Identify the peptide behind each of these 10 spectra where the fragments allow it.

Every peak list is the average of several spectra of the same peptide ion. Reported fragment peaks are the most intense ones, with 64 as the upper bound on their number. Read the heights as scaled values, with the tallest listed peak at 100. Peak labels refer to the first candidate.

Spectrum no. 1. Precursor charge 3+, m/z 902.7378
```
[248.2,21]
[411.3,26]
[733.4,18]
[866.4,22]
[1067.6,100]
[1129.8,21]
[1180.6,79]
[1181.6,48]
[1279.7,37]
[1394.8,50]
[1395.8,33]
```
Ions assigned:
248.2: y2
411.3: y3
1067.6: y8
1180.6: y9
1279.7: y10
1394.8: y11
1129.8: y19^2
1181.6: y9 isotope
1395.8: y11 isotope
Match: LN(deam)GYISSDC(cam)DSVDVLYNNQHYTK
P(correct): 85%
Competing matches: other 15%

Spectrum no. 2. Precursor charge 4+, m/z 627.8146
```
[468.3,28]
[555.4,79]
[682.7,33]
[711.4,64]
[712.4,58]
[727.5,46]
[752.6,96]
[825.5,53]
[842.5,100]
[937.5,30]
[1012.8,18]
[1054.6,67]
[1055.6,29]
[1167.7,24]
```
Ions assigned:
555.4: y5
727.5: y7
1054.6: y10
1167.7: y11
752.6: y15^2
1012.8: y19^2
937.5: y9-H2O
468.3: b4-NH3
711.4: b6-H2O
842.5: y8 or b7
1055.6: y10 isotope
Match: QNELEDIYAGAHIVIDTAAAHEK
P(correct): 90%

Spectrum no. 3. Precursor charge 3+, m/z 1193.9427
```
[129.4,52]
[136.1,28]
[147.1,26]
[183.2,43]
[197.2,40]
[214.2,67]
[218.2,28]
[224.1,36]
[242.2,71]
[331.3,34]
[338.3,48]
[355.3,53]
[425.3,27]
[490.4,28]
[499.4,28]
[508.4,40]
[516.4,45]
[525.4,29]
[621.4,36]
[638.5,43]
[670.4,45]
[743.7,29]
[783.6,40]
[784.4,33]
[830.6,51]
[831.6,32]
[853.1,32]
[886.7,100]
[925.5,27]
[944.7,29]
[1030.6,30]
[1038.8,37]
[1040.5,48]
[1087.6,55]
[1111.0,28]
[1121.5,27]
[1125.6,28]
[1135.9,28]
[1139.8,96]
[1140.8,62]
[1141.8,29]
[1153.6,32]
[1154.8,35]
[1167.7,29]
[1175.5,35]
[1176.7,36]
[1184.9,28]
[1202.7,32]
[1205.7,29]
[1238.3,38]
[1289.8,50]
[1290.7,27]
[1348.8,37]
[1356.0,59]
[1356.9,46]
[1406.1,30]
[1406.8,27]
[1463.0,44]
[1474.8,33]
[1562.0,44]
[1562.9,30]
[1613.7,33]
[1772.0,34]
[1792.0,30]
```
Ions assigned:
147.1: y1
218.2: y2
331.3: y3
516.4: y5
830.6: y8
1030.6: y10
1087.6: y11
1202.7: y12
1289.8: y13
1474.8: y15
1562.0: y16
1772.0: y18
886.7: y18^2
1348.8: y26^2
1406.1: y27^2
1463.0: y28^2
1613.7: y31^2
242.2: b2
355.3: b3
499.4: y5-NH3
925.5: y9-H2O
224.1: b2-H2O
338.3: b3-NH3
425.3: b4-NH3
525.4: b5-H2O
1792.0: b16-NH3
944.7: b17-H2O^2
1238.3: b23-H2O^2
214.2: a2
831.6: y8 isotope
1562.9: y16 isotope
Match: QLISTILDSSIHNEQEPLSGQSDGSLSNLNAIAK
P(correct): 99%

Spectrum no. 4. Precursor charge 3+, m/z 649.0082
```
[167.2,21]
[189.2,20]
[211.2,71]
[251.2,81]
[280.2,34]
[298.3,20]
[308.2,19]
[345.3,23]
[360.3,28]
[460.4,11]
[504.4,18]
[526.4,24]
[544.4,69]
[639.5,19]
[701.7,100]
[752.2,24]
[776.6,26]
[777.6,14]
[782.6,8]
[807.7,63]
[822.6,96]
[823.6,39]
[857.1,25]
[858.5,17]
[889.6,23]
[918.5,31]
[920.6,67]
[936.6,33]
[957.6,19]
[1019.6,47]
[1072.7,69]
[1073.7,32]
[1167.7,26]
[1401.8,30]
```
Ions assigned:
360.3: y3
544.4: y5
822.6: y7
1072.7: y9
1401.8: y12
807.7: y14^2
1167.7: y10-H2O
526.4: b5-H2O or y5-H2O
701.7: y12^2 or b12^2
823.6: y7 isotope
1073.7: y9 isotope
Match: M(ox)SPLVSELHLYDIANVK
P(correct): 90%

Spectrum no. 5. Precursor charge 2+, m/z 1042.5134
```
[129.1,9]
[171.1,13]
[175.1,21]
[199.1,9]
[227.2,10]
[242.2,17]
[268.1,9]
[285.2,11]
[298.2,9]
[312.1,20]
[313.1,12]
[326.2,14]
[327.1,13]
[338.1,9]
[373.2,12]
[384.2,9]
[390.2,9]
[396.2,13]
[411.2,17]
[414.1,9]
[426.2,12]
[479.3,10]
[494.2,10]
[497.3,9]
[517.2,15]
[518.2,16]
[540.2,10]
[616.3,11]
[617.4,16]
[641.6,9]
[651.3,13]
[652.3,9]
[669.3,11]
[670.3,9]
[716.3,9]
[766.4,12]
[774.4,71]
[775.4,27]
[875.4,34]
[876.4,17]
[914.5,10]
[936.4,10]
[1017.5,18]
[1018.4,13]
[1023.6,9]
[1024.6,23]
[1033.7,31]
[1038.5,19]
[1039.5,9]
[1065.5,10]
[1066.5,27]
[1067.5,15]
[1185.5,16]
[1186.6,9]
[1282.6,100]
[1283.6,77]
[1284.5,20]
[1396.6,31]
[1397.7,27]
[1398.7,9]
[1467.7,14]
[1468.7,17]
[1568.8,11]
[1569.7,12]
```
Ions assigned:
175.1: y1
312.1: y2
411.2: y3
540.2: y4
774.4: y6
875.4: y7
1038.5: y8
1185.5: y9
1282.6: y10
1397.7: y11
1468.7: y12
1569.7: y13
171.1: b2
242.2: b3
414.1: b5
616.3: b7
396.2: b5-H2O
497.3: b6-H2O
669.3: b8-H2O
285.2: a4
1033.7: precursor-H2O^2
775.4: y6 isotope
876.4: y7 isotope
1039.5: y8 isotope
1186.6: y9 isotope
1283.6: y10 isotope
1398.7: y11 isotope
Match: LGAATTTAN(deam)PFYTPHEVHR
P(correct): 99%

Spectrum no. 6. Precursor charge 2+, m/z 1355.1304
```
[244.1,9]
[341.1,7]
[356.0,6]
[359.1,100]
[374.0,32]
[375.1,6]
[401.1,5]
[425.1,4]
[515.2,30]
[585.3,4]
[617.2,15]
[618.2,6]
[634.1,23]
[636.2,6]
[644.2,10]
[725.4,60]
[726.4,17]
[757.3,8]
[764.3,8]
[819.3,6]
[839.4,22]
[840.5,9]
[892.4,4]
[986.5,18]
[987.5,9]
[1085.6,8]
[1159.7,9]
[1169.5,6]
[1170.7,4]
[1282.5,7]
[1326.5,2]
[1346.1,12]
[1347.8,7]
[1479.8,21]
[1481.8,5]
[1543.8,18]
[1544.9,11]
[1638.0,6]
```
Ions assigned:
359.1: y3
515.2: y5
725.4: y7
839.4: y8
986.5: y9
1085.6: y10
1347.8: y12
1543.8: y14
244.1: b2
764.3: b6
341.1: y3-H2O
374.0: b3-NH3
634.1: b5-NH3
1346.1: precursor-H2O^2
375.1: b3-NH3 isotope
726.4: y7 isotope
840.5: y8 isotope
987.5: y9 isotope
1544.9: y14 isotope
Match: QDM(ox)PYLQ(deam)DGTPVDM(ox)VFNPLGVPSR
P(correct): 45%
Competing matches: Q(deam)DM(ox)PYLQDGTPVDM(ox)VFNPLGVPSR 40%

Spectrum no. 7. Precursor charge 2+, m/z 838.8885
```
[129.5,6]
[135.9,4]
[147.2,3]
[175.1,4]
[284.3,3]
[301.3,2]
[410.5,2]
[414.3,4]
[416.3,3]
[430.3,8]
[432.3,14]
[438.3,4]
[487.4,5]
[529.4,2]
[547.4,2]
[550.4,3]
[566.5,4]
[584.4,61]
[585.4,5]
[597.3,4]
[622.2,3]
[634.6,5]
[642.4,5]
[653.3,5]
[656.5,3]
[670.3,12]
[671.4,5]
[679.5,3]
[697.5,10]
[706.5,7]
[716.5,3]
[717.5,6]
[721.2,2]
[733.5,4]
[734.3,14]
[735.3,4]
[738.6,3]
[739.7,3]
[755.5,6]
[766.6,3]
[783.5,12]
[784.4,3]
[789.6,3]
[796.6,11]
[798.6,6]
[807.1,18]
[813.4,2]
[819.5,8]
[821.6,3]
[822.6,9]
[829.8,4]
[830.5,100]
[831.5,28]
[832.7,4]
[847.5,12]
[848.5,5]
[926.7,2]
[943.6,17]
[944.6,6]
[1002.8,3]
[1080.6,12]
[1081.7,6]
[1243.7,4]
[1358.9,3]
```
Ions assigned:
175.1: y1
432.3: y4
547.4: y5
733.5: y7
830.5: y8
943.6: y9
1080.6: y10
1243.7: y11
1358.9: y12
597.3: b5
734.3: b6
847.5: b7
414.3: y4-H2O
529.4: y5-H2O
301.3: b3-H2O
416.3: b4-H2O
706.5: a6
819.5: a7
735.3: b6 isotope
831.5: y8 isotope
848.5: b7 isotope
944.6: y9 isotope
1081.7: y10 isotope
Match: NGM(ox)DYHIPVSDSVAR
P(correct): 99%

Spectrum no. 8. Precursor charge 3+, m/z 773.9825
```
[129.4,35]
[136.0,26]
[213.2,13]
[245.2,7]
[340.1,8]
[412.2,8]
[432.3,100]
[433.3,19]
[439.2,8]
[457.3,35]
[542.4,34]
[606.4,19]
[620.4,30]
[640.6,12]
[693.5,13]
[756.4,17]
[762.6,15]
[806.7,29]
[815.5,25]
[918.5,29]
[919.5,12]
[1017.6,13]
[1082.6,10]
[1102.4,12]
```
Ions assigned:
432.3: y4
918.5: y8
640.6: y15^3
1017.6: y16^2
756.4: b7
1102.4: b9
620.4: b10^2
815.5: b13^2
136.0: imm Y
433.3: y4 isotope
919.5: y8 isotope
Match: N(deam)GNDGC(cam)HWC(cam)HYLNC(cam)VPTSK
P(correct): 65%
Competing matches: NGNDGC(cam)HWC(cam)HYLN(deam)C(cam)VPTSK 15%; NGN(deam)DGC(cam)HWC(cam)HYLNC(cam)VPTSK 10%

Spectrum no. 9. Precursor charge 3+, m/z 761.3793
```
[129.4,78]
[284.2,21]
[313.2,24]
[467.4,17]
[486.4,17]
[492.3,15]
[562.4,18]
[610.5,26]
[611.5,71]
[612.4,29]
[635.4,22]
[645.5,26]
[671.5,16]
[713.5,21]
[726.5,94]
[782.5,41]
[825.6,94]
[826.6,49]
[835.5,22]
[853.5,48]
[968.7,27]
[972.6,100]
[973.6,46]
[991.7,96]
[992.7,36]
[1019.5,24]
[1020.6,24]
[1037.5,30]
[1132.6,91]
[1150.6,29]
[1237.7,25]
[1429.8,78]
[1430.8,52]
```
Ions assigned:
611.5: y5
726.5: y6
825.6: y7
972.6: y8
1132.6: y9
1429.8: y12
782.5: b7
853.5: b8
1037.5: b10
1150.6: b11
313.2: b3-H2O
835.5: b8-H2O
1019.5: b10-H2O
1020.6: b10-NH3
645.5: b6 or y17-H2O^3
612.4: y5 isotope
826.6: y7 isotope
973.6: y8 isotope
1430.8: y12 isotope
Match: NSEQSVHAPSIC(cam)FVDLHTLK
P(correct): 90%

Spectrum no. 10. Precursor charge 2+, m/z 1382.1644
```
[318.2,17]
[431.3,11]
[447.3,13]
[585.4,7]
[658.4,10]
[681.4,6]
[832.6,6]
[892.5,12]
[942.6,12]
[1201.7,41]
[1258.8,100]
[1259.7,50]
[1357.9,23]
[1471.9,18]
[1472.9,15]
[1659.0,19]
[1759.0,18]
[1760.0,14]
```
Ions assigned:
1201.7: y11
1258.8: y12
1357.9: y13
1471.9: y14
1759.0: y17
447.3: b4
892.5: b8
658.4: b6-NH3
1259.7: y12 isotope
1472.9: y14 isotope
1760.0: y17 isotope
Match: M(ox)ALDDLC(cam)GLTGENVGPLPGYIEDAVK
P(correct): 90%

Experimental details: Sample source (organism): Zea mays. Fragmentation technique: HCD. Fragment masses are of low resolution, good to about 0.5 m/z.